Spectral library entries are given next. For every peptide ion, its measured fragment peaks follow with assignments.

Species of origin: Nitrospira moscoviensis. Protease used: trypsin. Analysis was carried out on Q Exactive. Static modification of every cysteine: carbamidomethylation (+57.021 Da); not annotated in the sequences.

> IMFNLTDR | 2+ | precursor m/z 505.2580
175.118 ... 999 y1
257.159 ... 678
231.115 ... 496
203.120 ... 235
86.097 ... 205 Imm-L/I
487.267 ... 167
169.133 ... 158
388.199 ... 154
217.136 ... 147 a2
142.097 ... 147
158.091 ... 136 y1-NH3
72.081 ... 126
765.386 ... 111 y6
70.066 ... 95
274.186 ... 79
120.080 ... 72 Imm-F
112.087 ... 66 Imm-R-NH3
330.184 ... 65
155.117 ... 65
99.044 ... 64
618.321 ... 46 y5
214.154 ... 45
116.070 ... 40
115.086 ... 36
418.993 ... 36
104.053 ... 35 Imm-M
130.065 ... 30
405.226 ... 30
157.108 ... 29 y1-H2O
486.282 ... 28
262.118 ... 25
391.192 ... 24 y3
245.131 ... 24 b2
239.148 ... 24
896.424 ... 23 y7
470.246 ... 23
113.070 ... 22
167.054 ... 22
133.097 ... 22
91.057 ... 21
Probability correct: 0.99

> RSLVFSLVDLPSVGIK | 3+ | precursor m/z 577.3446
355.068 ... 999
600.368 ... 623 y6
239.093 ... 617
120.080 ... 519 Imm-F
672.384 ... 443 b6-H2O
828.482 ... 405 y8
285.009 ... 394
803.477 ... 372 b7
690.390 ... 309 b6
775.476 ... 299 a7
1017.572 ... 292 b9
456.291 ... 283 b4
147.112 ... 261 y1
129.101 ... 248 y1-H2O
299.060 ... 243
253.096 ... 229
603.357 ... 227 b5
930.530 ... 220
199.179 ... 220
173.127 ... 219
418.995 ... 213
201.122 ... 212
175.118 ... 199
341.181 ... 199 PSVG internal
317.216 ... 198 y3
426.269 ... 170
167.055 ... 167
858.513 ... 165
130.064 ... 163
454.265 ... 150 PSVGI internal
270.122 ... 148
136.075 ... 147
836.159 ... 145
344.979 ... 136
185.092 ... 132
771.311 ... 131
470.358 ... 122
300.058 ... 122
167.080 ... 120
928.561 ... 120
Probability correct: 0.99

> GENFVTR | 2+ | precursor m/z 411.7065
86.097 ... 999
159.076 ... 866 a2
141.065 ... 727
175.118 ... 559 y1
187.071 ... 498 b2
70.066 ... 467
110.071 ... 393
276.166 ... 385 y2
355.206 ... 381
375.234 ... 359 y3
572.349 ... 337
636.345 ... 310 y5
104.053 ... 300
72.081 ... 256 Imm-V
87.055 ... 241 Imm-N
102.055 ... 238 Imm-E
84.081 ... 202
404.205 ... 202
129.102 ... 200
166.060 ... 197
234.122 ... 195
251.149 ... 195
291.165 ... 177
522.300 ... 163 y4
147.113 ... 160
120.080 ... 151 Imm-F
320.829 ... 147
158.091 ... 145 y1-NH3
60.056 ... 145
124.039 ... 143
72.265 ... 125
84.045 ... 113 Imm-E-H2O
130.086 ... 105
112.087 ... 105 Imm-R-NH3
619.314 ... 102 y5-NH3
223.155 ... 99
338.840 ... 96
301.649 ... 94
203.120 ... 91
668.345 ... 90
Probability correct: 0.99

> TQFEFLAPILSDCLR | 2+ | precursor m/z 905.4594
973.508 ... 999 y8
1044.544 ... 526 y9
230.112 ... 513 b2
277.117 ... 264 FE internal
1157.628 ... 259 y10
448.231 ... 237 y3
1304.698 ... 223 y11
1580.815 ... 157 y13
377.179 ... 148 b3
175.118 ... 146 y1
424.182 ... 139 FEF internal
1433.750 ... 114 y12
195.075 ... 113
650.287 ... 89 y5
211.143 ... 85 PI internal
506.226 ... 74 b4
212.102 ... 69 b2-H2O
183.148 ... 68 PI-CO internal
786.389 ... 66
359.170 ... 59 b3-H2O
1437.760 ... 58
956.486 ... 58 y8-NH3
763.374 ... 57 y6
388.150 ... 52
249.122 ... 51 FE-CO internal
259.107 ... 51 FE-H2O internal
213.086 ... 50 b2-NH3
261.158 ... 50 FL internal
405.175 ... 47 QFE internal
1227.621 ... 45
876.458 ... 43 y7
1026.528 ... 42 y9-H2O
1080.559 ... 41
488.213 ... 39 b4-H2O
233.164 ... 38 FL-CO internal
276.133 ... 38 QF internal
563.262 ... 38 y4
535.218 ... 36
387.165 ... 34 QFE-H2O internal
651.300 ... 33
Probability correct: 0.99